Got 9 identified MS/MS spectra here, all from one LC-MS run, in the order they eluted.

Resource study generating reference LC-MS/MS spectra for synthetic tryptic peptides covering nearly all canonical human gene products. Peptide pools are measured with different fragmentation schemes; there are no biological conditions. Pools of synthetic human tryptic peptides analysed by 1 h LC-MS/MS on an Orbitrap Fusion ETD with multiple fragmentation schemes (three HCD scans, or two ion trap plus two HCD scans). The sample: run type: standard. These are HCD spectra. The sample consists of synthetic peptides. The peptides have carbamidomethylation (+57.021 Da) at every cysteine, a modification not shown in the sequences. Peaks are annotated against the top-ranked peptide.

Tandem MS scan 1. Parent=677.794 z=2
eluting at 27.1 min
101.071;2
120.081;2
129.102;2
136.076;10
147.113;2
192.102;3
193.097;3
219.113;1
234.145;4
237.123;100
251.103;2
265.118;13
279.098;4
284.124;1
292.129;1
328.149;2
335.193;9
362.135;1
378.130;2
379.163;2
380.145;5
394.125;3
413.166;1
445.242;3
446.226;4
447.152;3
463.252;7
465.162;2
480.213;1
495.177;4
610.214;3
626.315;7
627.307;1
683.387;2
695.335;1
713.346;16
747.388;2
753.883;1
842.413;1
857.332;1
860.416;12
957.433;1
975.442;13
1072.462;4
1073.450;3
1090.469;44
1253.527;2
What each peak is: 147.113 is y1, 234.145 is y2, 335.193 is y3, 463.252 is y4, 626.315 is y5, 713.346 is y6, 860.416 is y7, 975.442 is y8, 1090.469 is y9, 1253.527 is y10, 265.118 is b2, 380.145 is b3, 495.177 is b4, 129.102 is y1-H2O, 445.242 is y4-H2O, 446.226 is y4-NH3, 695.335 is y6-H2O, 842.413 is y7-H2O, 957.433 is y8-H2O, 1072.462 is y9-H2O, 1073.450 is y9-NH3, 362.135 is b3-H2O, 237.123 is a2, 251.103 is internal SY, 279.098 is internal YD, 292.129 is internal YQ, 378.130 is internal DDF, 379.163 is internal SYQ, 394.125 is internal YDD, 465.162 is internal DDFS, 101.071 is Imm-Q, 120.081 is Imm-F, 136.076 is Imm-Y
Match: TYDDFSYQTSK (0.99)
Bonds covered: 10 of 10 | Neutral mass: 1353.573 Da

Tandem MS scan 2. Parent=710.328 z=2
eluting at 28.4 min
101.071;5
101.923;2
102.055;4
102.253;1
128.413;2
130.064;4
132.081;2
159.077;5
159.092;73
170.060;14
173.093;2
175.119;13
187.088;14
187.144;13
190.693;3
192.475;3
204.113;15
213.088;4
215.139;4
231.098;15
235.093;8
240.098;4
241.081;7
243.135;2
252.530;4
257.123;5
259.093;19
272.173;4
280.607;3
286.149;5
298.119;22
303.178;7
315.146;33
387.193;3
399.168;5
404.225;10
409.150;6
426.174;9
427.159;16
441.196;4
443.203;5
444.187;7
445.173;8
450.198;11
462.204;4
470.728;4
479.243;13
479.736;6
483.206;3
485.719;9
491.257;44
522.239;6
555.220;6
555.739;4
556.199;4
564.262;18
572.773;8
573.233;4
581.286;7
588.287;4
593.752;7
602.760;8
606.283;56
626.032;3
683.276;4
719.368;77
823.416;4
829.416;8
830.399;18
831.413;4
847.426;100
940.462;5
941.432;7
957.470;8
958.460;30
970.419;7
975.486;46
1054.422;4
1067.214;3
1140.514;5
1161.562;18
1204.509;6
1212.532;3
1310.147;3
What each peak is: 175.119 is y1, 303.178 is y2, 404.225 is y3, 491.257 is y4, 606.283 is y5, 719.368 is y6, 847.426 is y7, 975.486 is y8, 1161.562 is y9, 581.286 is y9++, 259.093 is b2, 445.173 is b3, 573.233 is b4, 286.149 is y2-NH3, 829.416 is y7-H2O, 830.399 is y7-NH3, 957.470 is y8-H2O, 958.460 is y8-NH3, 479.243 is y8-H2O++, 479.736 is y8-NH3++, 572.773 is y9-NH3++, 241.081 is b2-H2O, 427.159 is b3-H2O, 555.220 is b4-H2O, 556.199 is b4-NH3, 683.276 is b5-H2O, 102.055 is a1, 231.098 is a2, 257.123 is internal QQ, 315.146 is internal WQ, 426.174 is internal EWQ-H2O, 443.203 is internal WQQ, 444.187 is internal EWQ, 101.071 is Imm-Q, 159.092 is Imm-W
Match: EEWQQLDSTQR (0.99)
Bonds covered: 9 of 10 | Neutral mass: 1418.641 Da

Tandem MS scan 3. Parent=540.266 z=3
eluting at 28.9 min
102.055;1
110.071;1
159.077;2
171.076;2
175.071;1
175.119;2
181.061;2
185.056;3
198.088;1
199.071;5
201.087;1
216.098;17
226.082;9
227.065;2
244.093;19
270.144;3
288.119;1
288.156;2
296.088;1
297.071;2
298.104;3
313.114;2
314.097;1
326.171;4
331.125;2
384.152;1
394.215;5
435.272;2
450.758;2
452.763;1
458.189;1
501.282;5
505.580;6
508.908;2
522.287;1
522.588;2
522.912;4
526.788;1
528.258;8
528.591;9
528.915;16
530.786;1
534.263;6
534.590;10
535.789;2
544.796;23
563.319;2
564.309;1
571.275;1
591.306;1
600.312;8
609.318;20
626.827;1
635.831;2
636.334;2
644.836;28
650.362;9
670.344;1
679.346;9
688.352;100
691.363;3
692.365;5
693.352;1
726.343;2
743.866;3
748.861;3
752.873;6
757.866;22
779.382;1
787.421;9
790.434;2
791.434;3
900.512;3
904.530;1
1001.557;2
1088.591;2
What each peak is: 175.119 is y1, 435.272 is y3, 650.362 is y5, 787.421 is y6, 394.215 is y6++, 900.512 is y7, 450.758 is y7++, 1001.557 is y8, 501.282 is y8++, 1088.591 is y9, 544.796 is y9++, 609.318 is y10++, 644.836 is y11++, 688.352 is y12++, 752.873 is y13++, 244.093 is b2, 331.125 is b3, 535.789 is y9-H2O++, 600.312 is y10-H2O++, 635.831 is y11-H2O++, 679.346 is y12-H2O++, 743.866 is y13-H2O++, 226.082 is b2-H2O, 227.065 is b2-NH3, 313.114 is b3-H2O, 314.097 is b3-NH3, 384.152 is b4-H2O, 216.098 is a2, 534.263 is precursor-H2O+++, 534.590 is precursor-NH3+++, 159.077 is internal SA, 201.087 is internal AE, 288.119 is internal ESA, 102.055 is Imm-E, 110.071 is Imm-H, 636.334 is y11-H2O++ isotope
Match: NESAESTLHSQFIR (0.99)
Bonds covered: 11 of 13 | Neutral mass: 1617.776 Da

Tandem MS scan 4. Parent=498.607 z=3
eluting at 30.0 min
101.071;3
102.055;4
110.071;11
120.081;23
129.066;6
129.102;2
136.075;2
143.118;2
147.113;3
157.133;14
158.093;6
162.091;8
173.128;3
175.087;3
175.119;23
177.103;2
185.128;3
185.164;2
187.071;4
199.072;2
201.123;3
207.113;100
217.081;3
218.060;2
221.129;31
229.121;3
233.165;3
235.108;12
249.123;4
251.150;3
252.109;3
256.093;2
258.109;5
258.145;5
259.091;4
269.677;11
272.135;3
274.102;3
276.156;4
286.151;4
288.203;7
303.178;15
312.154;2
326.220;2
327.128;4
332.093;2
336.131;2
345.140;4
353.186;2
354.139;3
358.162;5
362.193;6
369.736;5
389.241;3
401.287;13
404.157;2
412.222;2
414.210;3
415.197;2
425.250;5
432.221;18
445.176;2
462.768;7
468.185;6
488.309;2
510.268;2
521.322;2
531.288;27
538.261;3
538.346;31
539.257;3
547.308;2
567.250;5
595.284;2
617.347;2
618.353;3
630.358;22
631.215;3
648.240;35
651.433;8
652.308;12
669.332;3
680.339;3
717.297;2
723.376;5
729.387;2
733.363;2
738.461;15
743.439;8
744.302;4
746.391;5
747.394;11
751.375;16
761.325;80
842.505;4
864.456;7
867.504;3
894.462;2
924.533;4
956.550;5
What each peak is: 175.119 is y1, 303.178 is y3, 432.221 is y4, 531.288 is y5, 630.358 is y6, 743.439 is y7, 842.505 is y8, 956.550 is y9, 547.308 is y10++, 185.128 is b2, 538.261 is b5, 652.308 is b6, 751.375 is b7, 864.456 is b8, 158.093 is y1-NH3, 286.151 is y3-NH3, 414.210 is y4-H2O, 415.197 is y4-NH3, 733.363 is b7-H2O, 157.133 is a2, 510.268 is a5, 723.376 is a7, 258.109 is internal EGA, 336.131 is internal SEH-H2O, 354.139 is internal SEH, 468.185 is internal SEHN, 102.055 is Imm-E, 110.071 is Imm-H
Match: ALSEHNVLVVEGAR (0.99)
Bonds covered: 10 of 13 | Neutral mass: 1492.799 Da

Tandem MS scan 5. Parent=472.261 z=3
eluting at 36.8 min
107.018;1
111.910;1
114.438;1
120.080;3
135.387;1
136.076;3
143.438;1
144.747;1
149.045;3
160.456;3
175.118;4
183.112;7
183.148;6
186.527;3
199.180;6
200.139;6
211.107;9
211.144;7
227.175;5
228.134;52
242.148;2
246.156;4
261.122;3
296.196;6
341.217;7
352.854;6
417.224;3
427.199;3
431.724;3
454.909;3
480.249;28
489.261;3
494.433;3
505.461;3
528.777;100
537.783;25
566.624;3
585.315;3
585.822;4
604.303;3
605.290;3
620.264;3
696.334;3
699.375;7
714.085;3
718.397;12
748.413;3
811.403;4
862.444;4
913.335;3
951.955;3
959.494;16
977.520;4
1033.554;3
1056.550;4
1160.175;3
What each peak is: 175.118 is y1, 246.156 is y2, 604.303 is y5, 489.261 is y8++, 537.783 is y9++, 228.134 is b2, 341.217 is b3, 699.375 is y6-H2O, 862.444 is y7-H2O, 431.724 is y7-H2O++, 959.494 is y8-H2O, 480.249 is y8-H2O++, 1056.550 is y9-H2O, 528.777 is y9-H2O++, 585.315 is y10-H2O++, 211.107 is b2-NH3, 200.139 is a2, 183.148 is internal LP-CO, 211.144 is internal LP, 261.122 is internal PY, 136.076 is Imm-Y, 585.822 is y10-H2O++ isotope
Match: LNLPPYLTQEAR (0.99)
Bonds covered: 6 of 11 | Neutral mass: 1413.761 Da

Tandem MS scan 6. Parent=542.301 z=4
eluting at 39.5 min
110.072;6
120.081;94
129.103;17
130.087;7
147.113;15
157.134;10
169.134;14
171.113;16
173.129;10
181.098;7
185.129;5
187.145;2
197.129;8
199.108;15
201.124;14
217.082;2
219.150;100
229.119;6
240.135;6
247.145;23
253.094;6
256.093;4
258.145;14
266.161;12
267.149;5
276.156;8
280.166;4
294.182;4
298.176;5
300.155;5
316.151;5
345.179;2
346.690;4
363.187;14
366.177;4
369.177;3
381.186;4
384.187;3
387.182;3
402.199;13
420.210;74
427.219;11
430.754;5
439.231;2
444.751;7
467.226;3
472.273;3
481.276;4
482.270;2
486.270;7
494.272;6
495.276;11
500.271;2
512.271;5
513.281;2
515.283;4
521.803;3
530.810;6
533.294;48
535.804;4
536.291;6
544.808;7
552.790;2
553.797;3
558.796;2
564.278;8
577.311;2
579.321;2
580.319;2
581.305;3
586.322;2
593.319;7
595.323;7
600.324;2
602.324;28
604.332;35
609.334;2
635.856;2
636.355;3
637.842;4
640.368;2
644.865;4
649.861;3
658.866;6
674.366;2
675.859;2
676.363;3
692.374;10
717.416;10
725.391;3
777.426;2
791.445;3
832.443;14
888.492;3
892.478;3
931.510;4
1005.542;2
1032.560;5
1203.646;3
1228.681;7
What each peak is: 147.113 is y1, 276.156 is y2, 363.187 is y3, 420.210 is y4, 533.294 is y5, 267.149 is y5++, 604.332 is y6, 717.416 is y7, 832.443 is y8, 931.510 is y9, 1032.560 is y10, 1228.681 is y12, 247.145 is b2, 725.391 is b13++, 129.103 is y1-H2O, 130.087 is y1-NH3, 258.145 is y2-H2O, 345.179 is y3-H2O, 402.199 is y4-H2O, 515.283 is y5-H2O, 586.322 is y6-H2O, 609.334 is b11-H2O++, 219.150 is a2, 157.134 is internal LA-CO, 169.134 is internal PV-CO, 171.113 is internal IG, 173.129 is internal VT-CO, 181.098 is internal PT-H2O, 185.129 is internal LA, 197.129 is internal PV, 199.108 is internal PT, 201.124 is internal VT, 217.082 is internal SE, 229.119 is internal LD, 253.094 is internal DH, 266.161 is internal HK, 280.166 is internal PVT-H2O, 298.176 is internal PVT, 300.155 is internal DLA, 316.151 is internal TVD, 366.177 is internal LDH, 381.186 is internal DHK, 427.219 is internal PTLD, 467.226 is internal TLDH, 494.272 is internal LDHK, 512.271 is internal PVTVD, 564.278 is internal PTLDH, 692.374 is internal PTLDHK, 110.072 is Imm-H, 120.081 is Imm-F
Match: VFPTLDHKPVTVDLAIGSEK (0.99)
Bonds covered: 12 of 19 | Neutral mass: 2165.175 Da

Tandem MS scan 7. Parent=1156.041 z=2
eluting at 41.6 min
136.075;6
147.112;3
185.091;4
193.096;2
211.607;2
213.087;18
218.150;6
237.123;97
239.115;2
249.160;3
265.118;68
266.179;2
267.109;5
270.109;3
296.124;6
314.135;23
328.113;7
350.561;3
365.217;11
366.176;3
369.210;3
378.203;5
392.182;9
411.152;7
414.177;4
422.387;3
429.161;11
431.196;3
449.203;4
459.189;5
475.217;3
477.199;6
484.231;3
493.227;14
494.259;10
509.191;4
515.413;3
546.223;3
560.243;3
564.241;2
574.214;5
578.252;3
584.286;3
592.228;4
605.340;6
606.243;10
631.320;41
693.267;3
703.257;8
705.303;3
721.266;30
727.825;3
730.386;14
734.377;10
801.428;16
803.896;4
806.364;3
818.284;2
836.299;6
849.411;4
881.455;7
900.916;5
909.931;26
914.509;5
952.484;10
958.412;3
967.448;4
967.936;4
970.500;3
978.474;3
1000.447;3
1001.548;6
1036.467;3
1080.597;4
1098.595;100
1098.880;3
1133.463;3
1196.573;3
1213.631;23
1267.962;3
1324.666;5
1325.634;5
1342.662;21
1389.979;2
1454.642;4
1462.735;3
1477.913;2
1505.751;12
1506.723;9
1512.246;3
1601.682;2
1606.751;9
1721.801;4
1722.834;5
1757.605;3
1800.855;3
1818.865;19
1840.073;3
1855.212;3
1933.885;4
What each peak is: 147.112 is y1, 218.150 is y2, 365.217 is y3, 494.259 is y4, 631.320 is y5, 730.386 is y6, 801.428 is y7, 914.509 is y8, 1001.548 is y9, 1098.595 is y10, 1213.631 is y11, 1342.662 is y12, 1505.751 is y13, 1606.751 is y14, 803.896 is y14++, 1721.801 is y15, 1818.865 is y16, 909.931 is y16++, 1933.885 is y17, 967.448 is y17++, 265.118 is b2, 378.203 is b3, 493.227 is b4, 705.303 is b6, 806.364 is b7, 1080.597 is y10-H2O, 1196.573 is y11-NH3, 1324.666 is y12-H2O, 1325.634 is y12-NH3, 1800.855 is y16-H2O, 900.916 is y16-H2O++, 475.217 is b4-H2O, 237.123 is a2, 185.091 is internal PS, 213.087 is internal DP, 239.115 is internal HE-CO, 267.109 is internal HE, 296.124 is internal PDT-H2O, 314.135 is internal PDT, 328.113 is internal DPD, 366.176 is internal VHE, 369.210 is internal PSLA, 392.182 is internal YID, 414.177 is internal HEF, 429.161 is internal DPDT, 477.199 is internal PDTY, 509.191 is internal DTYE, 605.340 is internal PSLAVH, 606.243 is internal PDTYE, 721.266 is internal PDTYED, 136.075 is Imm-Y
Match: TYIDPDTYEDPSLAVHEFAK (0.99)
Bonds covered: 18 of 19 | Neutral mass: 2310.067 Da

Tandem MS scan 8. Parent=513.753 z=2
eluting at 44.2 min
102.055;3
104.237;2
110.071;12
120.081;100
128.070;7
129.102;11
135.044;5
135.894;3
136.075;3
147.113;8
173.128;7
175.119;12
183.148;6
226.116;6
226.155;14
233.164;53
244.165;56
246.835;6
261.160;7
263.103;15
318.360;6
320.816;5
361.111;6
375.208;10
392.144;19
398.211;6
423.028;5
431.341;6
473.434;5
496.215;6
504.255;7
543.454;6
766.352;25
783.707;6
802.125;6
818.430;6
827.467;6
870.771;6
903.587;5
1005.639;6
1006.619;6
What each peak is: 147.113 is y1, 244.165 is y2, 375.208 is y3, 504.255 is y4, 766.352 is y6, 261.160 is b2, 129.102 is y1-H2O, 226.155 is y2-H2O, 233.164 is a2, 263.103 is internal FD, 392.144 is internal FDE, 102.055 is Imm-E, 120.081 is Imm-F
Match: FLFDEMPK (0.99)
Bonds covered: 5 of 7 | Neutral mass: 1025.491 Da

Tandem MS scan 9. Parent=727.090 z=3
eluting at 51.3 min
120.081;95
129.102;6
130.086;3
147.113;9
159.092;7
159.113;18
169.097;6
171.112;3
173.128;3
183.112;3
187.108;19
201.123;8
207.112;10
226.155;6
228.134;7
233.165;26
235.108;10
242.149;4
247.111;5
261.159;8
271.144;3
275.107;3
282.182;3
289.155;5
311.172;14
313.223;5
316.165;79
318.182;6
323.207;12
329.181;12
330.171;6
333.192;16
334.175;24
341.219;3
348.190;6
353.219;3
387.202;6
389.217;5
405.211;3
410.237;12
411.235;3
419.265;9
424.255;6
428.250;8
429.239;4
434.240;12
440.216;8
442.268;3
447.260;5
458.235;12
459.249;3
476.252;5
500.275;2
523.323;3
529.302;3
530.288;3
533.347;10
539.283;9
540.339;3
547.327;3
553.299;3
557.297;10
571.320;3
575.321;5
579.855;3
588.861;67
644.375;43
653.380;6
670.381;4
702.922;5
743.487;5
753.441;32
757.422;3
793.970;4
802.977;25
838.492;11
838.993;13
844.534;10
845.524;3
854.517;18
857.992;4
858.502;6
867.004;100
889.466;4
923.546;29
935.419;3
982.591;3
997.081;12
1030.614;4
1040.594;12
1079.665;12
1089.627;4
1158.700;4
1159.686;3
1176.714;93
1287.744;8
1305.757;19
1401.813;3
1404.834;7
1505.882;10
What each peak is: 147.113 is y1, 333.192 is y2, 434.240 is y3, 547.327 is y4, 644.375 is y5, 854.517 is y7, 1079.665 is y9, 540.339 is y9++, 1176.714 is y10, 588.861 is y10++, 1305.757 is y11, 653.380 is y11++, 1404.834 is y12, 702.922 is y12++, 1505.882 is y13, 753.441 is y13++, 802.977 is y14++, 838.492 is y15++, 867.004 is y16++, 923.546 is y17++, 997.081 is y18++, 1040.594 is y19++, 187.108 is b2, 334.175 is b3, 447.260 is b4, 575.321 is b6, 129.102 is y1-H2O, 130.086 is y1-NH3, 1158.700 is y10-H2O, 1159.686 is y10-NH3, 579.855 is y10-H2O++, 1287.744 is y11-H2O, 793.970 is y14-H2O++, 857.992 is y16-H2O++, 169.097 is b2-H2O, 316.165 is b3-H2O, 757.422 is b8-H2O, 159.113 is a2, 419.265 is a4, 171.112 is internal LG, 173.128 is internal VT-CO, 183.112 is internal VT-H2O, 201.123 is internal VT, 207.112 is internal SF-CO, 226.155 is internal PK, 228.134 is internal GAV, 233.165 is internal FL-CO, 235.108 is internal SF, 242.149 is internal LGA, 261.159 is internal FL, 318.182 is internal FLG, 323.207 is internal PPK, 329.181 is internal GAVT, 341.219 is internal LGAV, 348.190 is internal SFL, 389.217 is internal FLGA, 405.211 is internal SFLG, 533.347 is internal PPKPI, 120.081 is Imm-F, 159.092 is Imm-W, 838.993 is y15++ isotope
Match: VSFLGAVTVEPPKPIPLTWK (0.99)
Bonds covered: 17 of 19 | Neutral mass: 2178.248 Da